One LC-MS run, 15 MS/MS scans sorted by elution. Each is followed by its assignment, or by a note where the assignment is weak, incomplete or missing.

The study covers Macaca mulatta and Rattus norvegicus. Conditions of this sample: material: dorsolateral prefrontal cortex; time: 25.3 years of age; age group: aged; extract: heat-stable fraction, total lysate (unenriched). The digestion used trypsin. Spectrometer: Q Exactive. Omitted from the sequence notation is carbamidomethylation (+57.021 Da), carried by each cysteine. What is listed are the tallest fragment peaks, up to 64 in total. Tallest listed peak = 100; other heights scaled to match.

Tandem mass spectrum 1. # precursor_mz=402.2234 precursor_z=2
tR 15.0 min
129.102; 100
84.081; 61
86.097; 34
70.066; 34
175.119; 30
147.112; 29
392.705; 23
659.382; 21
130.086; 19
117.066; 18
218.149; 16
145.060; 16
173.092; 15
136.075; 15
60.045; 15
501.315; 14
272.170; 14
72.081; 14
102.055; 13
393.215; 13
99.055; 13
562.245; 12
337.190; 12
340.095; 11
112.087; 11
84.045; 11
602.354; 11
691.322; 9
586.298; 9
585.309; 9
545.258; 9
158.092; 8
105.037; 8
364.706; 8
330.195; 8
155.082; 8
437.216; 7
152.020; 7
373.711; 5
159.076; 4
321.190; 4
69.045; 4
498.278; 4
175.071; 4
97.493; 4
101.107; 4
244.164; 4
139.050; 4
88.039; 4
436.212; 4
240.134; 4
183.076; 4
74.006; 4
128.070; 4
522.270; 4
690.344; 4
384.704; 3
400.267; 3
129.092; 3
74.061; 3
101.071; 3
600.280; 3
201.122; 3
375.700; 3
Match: GSGTTRPK
ID confidence: high, 99%
Monoisotopic mass: 802.4297 Da
Backbone bonds with an ion: 7 of 7
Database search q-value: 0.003
Residues whose order the peaks leave open: none
Fragment matches: 60.045: Imm-S; 70.066: Imm-P; 74.061: Imm-T; 84.081: Imm-K-17; 101.107: Imm-K; 112.087: Imm-R-17; 117.066: a2; 129.102: y1-18; 130.086: y1-17; 145.060: b2; 147.112: y1; 244.164: y2; 321.190: y6-18^2; 330.195: y6^2; 364.706: y7-18^2; 373.711: y7^2; 393.215: prec-18^2; 400.267: y3; 501.315: y4; 602.354: y5; 659.382: y6

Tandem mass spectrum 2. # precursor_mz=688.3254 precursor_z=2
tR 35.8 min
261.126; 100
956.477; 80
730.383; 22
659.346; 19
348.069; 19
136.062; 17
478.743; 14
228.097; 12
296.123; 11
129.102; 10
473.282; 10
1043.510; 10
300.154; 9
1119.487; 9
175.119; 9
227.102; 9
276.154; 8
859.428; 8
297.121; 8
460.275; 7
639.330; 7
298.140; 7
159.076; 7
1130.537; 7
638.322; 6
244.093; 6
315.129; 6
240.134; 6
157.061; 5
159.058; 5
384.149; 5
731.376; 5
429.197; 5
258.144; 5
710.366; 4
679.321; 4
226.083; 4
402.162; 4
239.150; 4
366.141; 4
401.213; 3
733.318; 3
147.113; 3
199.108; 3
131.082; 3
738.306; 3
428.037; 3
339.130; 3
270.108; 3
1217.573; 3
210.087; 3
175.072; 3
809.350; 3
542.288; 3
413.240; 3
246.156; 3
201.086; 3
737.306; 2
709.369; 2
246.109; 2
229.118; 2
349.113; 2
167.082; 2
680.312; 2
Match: QKGSEENLDEAR
ID confidence: fairly high, 90%
Monoisotopic mass: 1374.6375 Da
Backbone bonds with an ion: 4 of 11
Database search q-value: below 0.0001
Residues whose order the peaks leave open: Q1-K2, G3-S4, E5-E10
Fragment matches: 175.119: y1; 239.150: b2-18; 240.134: b2-17; 246.156: y2; 401.213: b4; 679.321: prec-18^2; 1119.487: y10

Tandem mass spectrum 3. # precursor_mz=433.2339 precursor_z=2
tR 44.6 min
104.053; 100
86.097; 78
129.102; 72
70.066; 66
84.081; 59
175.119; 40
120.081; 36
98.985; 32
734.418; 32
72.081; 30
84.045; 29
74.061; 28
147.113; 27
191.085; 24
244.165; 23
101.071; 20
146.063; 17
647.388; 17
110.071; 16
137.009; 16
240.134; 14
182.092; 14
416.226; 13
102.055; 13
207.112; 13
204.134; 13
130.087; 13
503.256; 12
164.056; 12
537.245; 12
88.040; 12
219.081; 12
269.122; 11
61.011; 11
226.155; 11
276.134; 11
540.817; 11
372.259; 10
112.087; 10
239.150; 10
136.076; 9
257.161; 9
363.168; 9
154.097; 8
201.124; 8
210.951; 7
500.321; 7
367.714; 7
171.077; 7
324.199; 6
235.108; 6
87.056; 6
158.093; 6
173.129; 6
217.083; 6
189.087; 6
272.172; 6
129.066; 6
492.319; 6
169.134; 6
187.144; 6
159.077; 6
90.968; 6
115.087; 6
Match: MSFQKPK
ID confidence: high, 99%
Monoisotopic mass: 864.4528 Da
Backbone bonds with an ion: 6 of 6
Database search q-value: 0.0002
Residues whose order the peaks leave open: none
Fragment matches: 70.066: Imm-P; 84.045: Imm-Q-17; 84.081: Imm-K-17; 101.071: Imm-Q; 104.053: Imm-M; 120.081: Imm-F; 129.102: y1-18; 130.087: y1-17; 147.113: y1; 191.085: a2; 219.081: b2; 226.155: y2-18; 244.165: y2; 324.199: y5^2; 363.168: int SFQ; 367.714: y6^2; 372.259: y3; 500.321: y4; 647.388: y5; 734.418: y6

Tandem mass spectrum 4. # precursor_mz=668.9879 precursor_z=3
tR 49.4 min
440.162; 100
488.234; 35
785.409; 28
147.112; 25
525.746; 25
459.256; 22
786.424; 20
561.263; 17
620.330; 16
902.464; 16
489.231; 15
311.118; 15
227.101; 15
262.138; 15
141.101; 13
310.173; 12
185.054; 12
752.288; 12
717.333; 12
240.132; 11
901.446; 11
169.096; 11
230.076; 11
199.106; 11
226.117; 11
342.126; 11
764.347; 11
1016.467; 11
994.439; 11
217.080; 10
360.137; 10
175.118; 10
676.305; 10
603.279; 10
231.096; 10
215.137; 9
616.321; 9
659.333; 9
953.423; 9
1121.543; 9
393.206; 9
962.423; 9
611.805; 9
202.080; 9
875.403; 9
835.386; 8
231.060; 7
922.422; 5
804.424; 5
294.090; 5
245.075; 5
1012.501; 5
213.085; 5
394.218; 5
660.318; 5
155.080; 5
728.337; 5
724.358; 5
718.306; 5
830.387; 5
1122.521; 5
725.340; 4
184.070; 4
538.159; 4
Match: [-17.0265]-QEAPSTKGPDPEPTQPGASK
ID confidence: fairly high, 90%
Monoisotopic mass: 2003.9436 Da
Backbone bonds with an ion: 5 of 19
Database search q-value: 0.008
Residues whose order the peaks leave open: Q1-K7, G8-D10, P11-E12, P13-Q15, P16-S19
Fragment matches: 147.112: y1; 213.085: a2; 393.206: y8^2; 459.256: y5; 603.279: y12-18^2; 725.340: b7; 764.347: b8-18; 785.409: y8; 994.439: b10

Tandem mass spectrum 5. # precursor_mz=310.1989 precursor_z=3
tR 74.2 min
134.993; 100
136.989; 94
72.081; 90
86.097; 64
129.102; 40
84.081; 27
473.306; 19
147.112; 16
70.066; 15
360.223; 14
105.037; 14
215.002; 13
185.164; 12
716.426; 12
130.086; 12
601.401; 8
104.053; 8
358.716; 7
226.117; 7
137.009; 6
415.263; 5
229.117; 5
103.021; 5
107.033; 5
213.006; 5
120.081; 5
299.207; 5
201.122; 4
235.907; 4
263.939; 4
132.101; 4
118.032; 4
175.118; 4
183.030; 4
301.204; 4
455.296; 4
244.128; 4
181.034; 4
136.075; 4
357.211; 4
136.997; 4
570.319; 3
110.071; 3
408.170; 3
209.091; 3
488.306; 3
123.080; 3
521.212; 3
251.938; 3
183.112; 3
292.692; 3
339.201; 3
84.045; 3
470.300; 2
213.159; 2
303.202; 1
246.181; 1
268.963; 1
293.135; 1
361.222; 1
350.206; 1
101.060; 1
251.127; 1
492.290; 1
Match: VLDKLGGVK
ID confidence: high, 99%
Monoisotopic mass: 927.5753 Da
Backbone bonds with an ion: 8 of 8
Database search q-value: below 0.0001
Residues whose order the peaks leave open: none
Fragment matches: 72.081: Imm-V; 84.081: Imm-K-17; 86.097: Imm-L/I; 129.102: y1-18; 130.086: y1-17; 147.112: y1; 185.164: a2; 213.159: b2; 246.181: y2; 292.692: y6-17^2; 299.207: int KLG; 301.204: y6^2; 303.202: y3; 350.206: y7-17^2; 357.211: int LDK; 358.716: y7^2; 360.223: y4; 415.263: y8^2; 473.306: y5; 601.401: y6; 716.426: y7

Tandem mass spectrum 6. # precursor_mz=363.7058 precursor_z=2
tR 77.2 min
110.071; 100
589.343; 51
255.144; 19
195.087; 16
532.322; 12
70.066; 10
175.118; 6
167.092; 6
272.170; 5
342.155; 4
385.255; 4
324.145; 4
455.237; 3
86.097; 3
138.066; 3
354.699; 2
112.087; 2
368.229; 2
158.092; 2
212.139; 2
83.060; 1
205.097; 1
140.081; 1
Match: unassigned

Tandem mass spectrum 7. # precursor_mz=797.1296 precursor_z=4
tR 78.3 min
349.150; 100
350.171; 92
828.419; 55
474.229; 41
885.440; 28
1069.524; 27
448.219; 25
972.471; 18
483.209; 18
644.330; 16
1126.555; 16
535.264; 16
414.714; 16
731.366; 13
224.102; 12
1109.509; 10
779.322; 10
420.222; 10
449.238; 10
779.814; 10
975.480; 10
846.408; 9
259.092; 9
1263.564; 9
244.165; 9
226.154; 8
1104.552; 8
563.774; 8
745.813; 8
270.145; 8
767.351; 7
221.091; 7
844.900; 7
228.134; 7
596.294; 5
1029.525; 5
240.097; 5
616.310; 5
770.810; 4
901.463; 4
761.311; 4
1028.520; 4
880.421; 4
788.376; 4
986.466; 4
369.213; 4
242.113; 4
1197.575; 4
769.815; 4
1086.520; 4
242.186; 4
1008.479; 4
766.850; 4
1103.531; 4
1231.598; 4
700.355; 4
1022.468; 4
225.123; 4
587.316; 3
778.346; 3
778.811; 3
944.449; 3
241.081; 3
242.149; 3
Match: TWNRAAQGPSFASAQHPFTGSLLY[+79.9663]PLCK
ID confidence: low, 45%
Could also be: TWNRAAQGPSFASAQHPFTGS[+79.9663]LLYPLCK (very low, 30%); TWNRAAQGPSFASAQHPFT[+79.9663]GSLLYPLCK (very low, 10%)
The doubt is over which residue is modified.
Fragment matches, taking the likeliest candidate: 224.102: int GPS-18; 242.113: int GPS; 414.714: b7^2; 420.222: y3; 535.264: b10^2; 644.330: b12^2; 700.355: b6; 828.419: b7; 885.440: b8; 986.466: y7; 1028.520: b19^2; 1069.524: b10; 1231.598: y10

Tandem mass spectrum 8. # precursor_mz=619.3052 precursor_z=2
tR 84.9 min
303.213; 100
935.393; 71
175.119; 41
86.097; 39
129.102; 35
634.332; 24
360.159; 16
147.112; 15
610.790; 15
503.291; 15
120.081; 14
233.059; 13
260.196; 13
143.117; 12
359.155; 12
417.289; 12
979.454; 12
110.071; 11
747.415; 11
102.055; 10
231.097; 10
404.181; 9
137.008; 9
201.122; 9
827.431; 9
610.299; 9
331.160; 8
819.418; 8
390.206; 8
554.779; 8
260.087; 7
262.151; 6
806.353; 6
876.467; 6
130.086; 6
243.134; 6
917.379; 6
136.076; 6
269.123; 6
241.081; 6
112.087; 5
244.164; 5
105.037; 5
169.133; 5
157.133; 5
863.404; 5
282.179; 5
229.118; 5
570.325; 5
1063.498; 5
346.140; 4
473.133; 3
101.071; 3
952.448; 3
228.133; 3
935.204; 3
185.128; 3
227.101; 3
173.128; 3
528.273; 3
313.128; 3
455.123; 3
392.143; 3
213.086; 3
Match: no peptide assigned

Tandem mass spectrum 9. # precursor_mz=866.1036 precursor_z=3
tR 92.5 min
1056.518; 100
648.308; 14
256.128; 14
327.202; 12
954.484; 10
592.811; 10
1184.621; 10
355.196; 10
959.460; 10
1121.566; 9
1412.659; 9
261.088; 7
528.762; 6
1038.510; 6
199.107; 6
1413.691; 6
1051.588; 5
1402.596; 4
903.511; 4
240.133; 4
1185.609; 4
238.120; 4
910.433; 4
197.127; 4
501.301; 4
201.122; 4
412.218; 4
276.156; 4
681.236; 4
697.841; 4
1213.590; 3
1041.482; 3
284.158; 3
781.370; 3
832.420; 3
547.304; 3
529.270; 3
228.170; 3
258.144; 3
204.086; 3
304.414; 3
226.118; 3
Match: TPGVGKEDAVEETVKPGPEEGTLEK
ID confidence: fairly high, 90%
Monoisotopic mass: 2595.2916 Da
Backbone bonds with an ion: 11 of 24
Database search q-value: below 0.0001
Residues whose order the peaks leave open: K6-V10, E11-V14, G17-E20, G21-L23, E24-K25
Fragment matches: 199.107: b2; 201.122: int TV; 228.170: int VK; 238.120: b3-18; 256.128: b3; 258.144: y2-18; 276.156: y2; 327.202: a4; 355.196: b4; 412.218: b5; 528.762: y10^2; 547.304: y5; 592.811: y11^2; 648.308: b13-18^2; 697.841: b14-18^2; 832.420: y24^3; 954.484: b10; 959.460: y9; 1038.510: y10-18; 1056.518: y10; 1121.566: y21^2; 1184.621: y11

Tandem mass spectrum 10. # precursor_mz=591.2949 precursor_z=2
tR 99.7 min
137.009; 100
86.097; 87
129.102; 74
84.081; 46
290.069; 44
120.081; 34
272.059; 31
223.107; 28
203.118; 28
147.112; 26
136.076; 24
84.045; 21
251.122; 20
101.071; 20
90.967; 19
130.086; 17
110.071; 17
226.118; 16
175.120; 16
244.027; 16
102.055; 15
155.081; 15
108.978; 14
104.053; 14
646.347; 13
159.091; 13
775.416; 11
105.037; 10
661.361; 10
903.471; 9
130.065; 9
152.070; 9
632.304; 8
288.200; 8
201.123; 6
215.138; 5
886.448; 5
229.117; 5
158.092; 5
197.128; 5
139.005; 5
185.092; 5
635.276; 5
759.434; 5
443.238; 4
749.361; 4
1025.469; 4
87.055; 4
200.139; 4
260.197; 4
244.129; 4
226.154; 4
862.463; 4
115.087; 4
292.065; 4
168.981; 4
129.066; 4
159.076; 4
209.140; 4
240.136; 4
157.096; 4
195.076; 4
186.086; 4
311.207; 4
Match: FMQASEDLLK
ID confidence: low, 50%
Could also be: something unlisted (low, 50%)
Fragment matches: 84.045: Imm-E-18; 84.081: Imm-K-17; 86.097: Imm-L/I; 101.071: Imm-Q; 102.055: Imm-E; 104.053: Imm-M; 120.081: Imm-F; 129.102: y1-18; 130.086: y1-17; 147.112: y1; 251.122: a2; 260.197: y2; 443.238: y8-18^2; 775.416: y7; 886.448: y8-17; 903.471: y8

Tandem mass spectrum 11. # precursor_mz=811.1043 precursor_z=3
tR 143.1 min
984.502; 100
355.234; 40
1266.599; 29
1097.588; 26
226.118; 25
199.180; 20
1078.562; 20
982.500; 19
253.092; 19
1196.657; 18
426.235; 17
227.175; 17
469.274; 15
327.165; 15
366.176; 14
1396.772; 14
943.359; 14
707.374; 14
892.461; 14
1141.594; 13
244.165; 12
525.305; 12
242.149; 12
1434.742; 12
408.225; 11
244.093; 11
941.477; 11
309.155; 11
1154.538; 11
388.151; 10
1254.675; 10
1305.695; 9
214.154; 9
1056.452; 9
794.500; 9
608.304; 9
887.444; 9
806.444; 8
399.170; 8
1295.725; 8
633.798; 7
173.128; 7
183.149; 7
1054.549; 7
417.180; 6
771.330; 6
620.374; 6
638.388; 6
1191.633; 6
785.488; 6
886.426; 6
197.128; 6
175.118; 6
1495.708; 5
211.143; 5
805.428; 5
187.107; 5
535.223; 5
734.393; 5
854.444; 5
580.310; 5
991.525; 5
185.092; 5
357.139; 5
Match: LLQLPSMTIENISVSAHQPQPK
ID confidence: high, 99%
Monoisotopic mass: 2430.2941 Da
Backbone bonds with an ion: 13 of 21
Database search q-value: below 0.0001
Residues whose order the peaks leave open: P5-I9, H17-Q18, P19-Q20, P21-K22
Fragment matches: 199.180: a2; 227.175: b2; 244.165: y2; 355.234: b3; 417.180: int PSMT; 426.235: int QLPS; 469.274: y4; 580.310: y5-17; 734.393: y6; 805.428: y7; 892.461: y8; 982.500: y18^2; 991.525: y9; 1078.562: y10; 1191.633: y11; 1305.695: y12; 1434.742: y13
Further peaks fit a co-eluting peptide: DHIIEVVGSSMPLIGDHQDEDK (3+, m/z 812.06): 253.092: b2; 366.176: b3; 608.304: b5; 707.374: b6; 771.330: y6; 806.444: b7; 1056.452: y9; 1266.599: y11

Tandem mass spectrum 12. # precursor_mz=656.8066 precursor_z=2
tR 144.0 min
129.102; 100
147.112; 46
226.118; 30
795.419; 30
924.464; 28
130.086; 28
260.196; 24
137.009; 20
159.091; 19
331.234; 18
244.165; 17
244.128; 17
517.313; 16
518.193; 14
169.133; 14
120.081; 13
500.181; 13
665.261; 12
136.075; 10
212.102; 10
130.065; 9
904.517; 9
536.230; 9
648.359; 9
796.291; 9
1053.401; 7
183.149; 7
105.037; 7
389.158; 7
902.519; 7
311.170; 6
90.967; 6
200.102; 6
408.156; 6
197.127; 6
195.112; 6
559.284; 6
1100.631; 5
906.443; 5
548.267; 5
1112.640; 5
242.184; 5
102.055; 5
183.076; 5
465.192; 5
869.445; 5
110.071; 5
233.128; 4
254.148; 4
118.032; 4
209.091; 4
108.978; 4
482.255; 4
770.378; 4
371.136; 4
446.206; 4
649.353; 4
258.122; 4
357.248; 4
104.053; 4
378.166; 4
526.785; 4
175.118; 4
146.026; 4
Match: CEDLFMGGQKK
ID confidence: very low, 30%
Could also be: something unlisted (medium, 70%)
Fragment matches: 102.055: Imm-E; 104.053: Imm-M; 120.081: Imm-F; 129.102: y1-18; 130.086: y1-17; 147.112: y1; 500.181: b4-18; 517.313: y5; 518.193: b4; 648.359: y6; 665.261: b5; 795.419: y7; 796.291: b6

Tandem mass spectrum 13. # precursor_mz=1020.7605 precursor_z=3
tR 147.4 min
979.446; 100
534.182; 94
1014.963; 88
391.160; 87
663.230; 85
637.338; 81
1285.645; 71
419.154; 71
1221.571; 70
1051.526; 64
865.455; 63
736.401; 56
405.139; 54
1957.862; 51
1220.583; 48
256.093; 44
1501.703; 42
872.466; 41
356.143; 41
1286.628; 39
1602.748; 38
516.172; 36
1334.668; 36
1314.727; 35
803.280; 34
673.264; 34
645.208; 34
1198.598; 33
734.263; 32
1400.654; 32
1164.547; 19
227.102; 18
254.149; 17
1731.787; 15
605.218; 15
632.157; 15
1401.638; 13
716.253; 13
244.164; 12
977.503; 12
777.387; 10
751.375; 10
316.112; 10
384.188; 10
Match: [+42.0106]-SGS[+79.9663]YDEASLAPEETTDSFWEVGNYKR
ID confidence: medium, 80%
Could also be: [+42.0106]-S[+79.9663]GSYDEASLAPEETTDSFWEVGNYKR (very low, 20%)
The doubt is over which residue is modified.
Fragment matches, taking the likeliest candidate: 227.102: int PE; 256.093: b3-98; 316.112: int DEA; 356.143: int PEE; 419.154: b4-98; 534.182: b5-98; 632.157: b5; 637.338: y5; 663.230: b6-98; 673.264: int PEETTD; 734.263: b7-98; 736.401: y6; 865.455: y7; 979.446: y16^2; 1014.963: y17^2; 1051.526: y8; 1198.598: y9; 1400.654: y11; 1501.703: y12; 1602.748: y13; 1731.787: y14

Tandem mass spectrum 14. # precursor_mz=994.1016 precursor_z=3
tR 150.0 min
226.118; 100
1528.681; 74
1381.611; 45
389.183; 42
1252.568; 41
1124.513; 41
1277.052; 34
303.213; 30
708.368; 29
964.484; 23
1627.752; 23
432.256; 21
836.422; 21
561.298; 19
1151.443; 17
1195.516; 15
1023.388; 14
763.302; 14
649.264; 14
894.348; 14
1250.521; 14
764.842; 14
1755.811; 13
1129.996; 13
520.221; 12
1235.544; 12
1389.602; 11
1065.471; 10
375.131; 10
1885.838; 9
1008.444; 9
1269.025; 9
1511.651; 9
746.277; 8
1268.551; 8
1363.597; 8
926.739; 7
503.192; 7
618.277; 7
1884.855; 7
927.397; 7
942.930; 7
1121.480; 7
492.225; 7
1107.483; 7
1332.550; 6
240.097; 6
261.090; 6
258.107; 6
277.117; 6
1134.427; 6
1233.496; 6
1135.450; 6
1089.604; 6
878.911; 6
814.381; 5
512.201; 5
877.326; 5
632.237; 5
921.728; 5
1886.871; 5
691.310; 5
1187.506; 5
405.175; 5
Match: TTPQYMENMEQVFEQCQQFEEKR
ID confidence: high, 99%
Monoisotopic mass: 2979.2837 Da
Backbone bonds with an ion: 19 of 22
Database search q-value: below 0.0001
Residues whose order the peaks leave open: P3-Q4, K22-R23
Fragment matches: 226.118: int PQ; 240.097: int EQ-18; 258.107: int EQ; 261.090: int ME; 277.117: int FE; 303.213: y2; 375.131: int MEN; 389.183: int PQY; 405.175: int FEQ; 432.256: y3; 503.192: int NMEQ; 520.221: int PQYM; 561.298: y4; 618.277: y9-17^2; 649.264: int PQYME; 691.310: y10^2; 708.368: y5; 763.302: int PQYMEN; 764.842: y11^2; 814.381: y12^2; 836.422: y6; 926.739: y21^3; 942.930: y14^2; 964.484: y7; 1008.444: y15^2; 1065.471: y16^2; 1107.483: y8-17; 1121.480: y17-17^2; 1124.513: y8; 1129.996: y17^2; 1195.516: y18^2; 1235.544: y9-17; 1252.568: y9; 1277.052: y19^2; 1332.550: y20-17^2; 1363.597: y10-18; 1381.611: y10; 1389.602: y21^2; 1511.651: y11-17; 1528.681: y11; 1627.752: y12; 1755.811: y13; 1884.855: y14

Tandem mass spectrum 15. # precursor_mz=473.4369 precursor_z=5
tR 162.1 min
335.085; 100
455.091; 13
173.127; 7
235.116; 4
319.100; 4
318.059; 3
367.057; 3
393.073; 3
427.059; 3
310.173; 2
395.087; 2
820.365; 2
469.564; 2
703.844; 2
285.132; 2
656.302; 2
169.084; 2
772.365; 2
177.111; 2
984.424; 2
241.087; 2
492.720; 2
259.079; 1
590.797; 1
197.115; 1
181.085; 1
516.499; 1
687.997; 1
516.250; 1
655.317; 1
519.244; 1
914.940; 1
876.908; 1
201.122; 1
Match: TSLPHFHHPETSRPDSNIYK
ID confidence: fairly high, 90%
Monoisotopic mass: 2362.1454 Da
Backbone bonds with an ion: 6 of 19
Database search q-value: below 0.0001
Residues whose order the peaks leave open: T1-L3, P4-H7, T11-I18, Y19-K20
Fragment matches: 310.173: y2; 469.564: y12^3; 590.797: y10^2; 655.317: y11^2; 687.997: y17^3; 703.844: y12^2; 772.365: y13^2